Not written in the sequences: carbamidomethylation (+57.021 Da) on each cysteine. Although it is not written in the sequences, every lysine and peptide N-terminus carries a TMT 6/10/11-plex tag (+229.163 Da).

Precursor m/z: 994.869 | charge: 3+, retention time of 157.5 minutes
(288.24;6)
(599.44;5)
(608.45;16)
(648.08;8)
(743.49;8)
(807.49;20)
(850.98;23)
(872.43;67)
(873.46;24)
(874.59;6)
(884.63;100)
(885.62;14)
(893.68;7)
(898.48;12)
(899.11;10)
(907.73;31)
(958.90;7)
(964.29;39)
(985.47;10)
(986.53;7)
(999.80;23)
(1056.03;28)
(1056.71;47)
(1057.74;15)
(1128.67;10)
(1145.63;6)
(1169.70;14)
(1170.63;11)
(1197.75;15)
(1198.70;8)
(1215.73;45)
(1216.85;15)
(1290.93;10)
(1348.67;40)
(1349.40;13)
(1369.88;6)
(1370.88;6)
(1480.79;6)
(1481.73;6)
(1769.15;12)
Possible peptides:
1. LREDGSQLSPPGFSIIALPWADDIR (0.99)
Theoretical neutral mass: 2981.5814 Da; Intensity explained: 79%; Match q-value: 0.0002; Species: Paratrimastix pyriformis; Observed mass: 2981.585 Da; Residues whose order the peaks leave open: L1-D4, G5-L8, P10-F13, P19-D22, I24-R25
Assignments: 884.63 is y16²⁺, 872.43 is y7, 1215.73 is b9, 1348.67 is b23²⁺, 964.29 is b16²⁺, 907.73 is b15²⁺, 1056.03 is b18²⁺, 873.46 is y7+i, 999.80 is b17²⁺, 850.98 is b14²⁺, 807.49 is b13²⁺, 608.45 is b9²⁺, 1197.75 is b20²⁺ or b9-H2O, 1216.85 is b9+i, 1169.70 is y10, 898.48 is b15-H2O²⁺, 1170.63 is y10+i, 985.47 is y8, 1128.67 is b8, 1290.93 is b22²⁺, 743.49 is b4, 648.08 is b10-H2O²⁺, 986.53 is y8+i, 1370.88 is y12+i, 1369.88 is y12, 288.24 is y2, 599.44 is b9-H2O²⁺

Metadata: The sample derives from Paratrimastix pyriformis. Recorded for this sample: material: cells; tmt channels: differential centrifugation subcellular fractions (LOPIT). Digestion protease: trypsin. Peptides were fragmented with CID and the spectra were recorded on Orbitrap Fusion. Fragment m/z values are accurate only to about 0.5.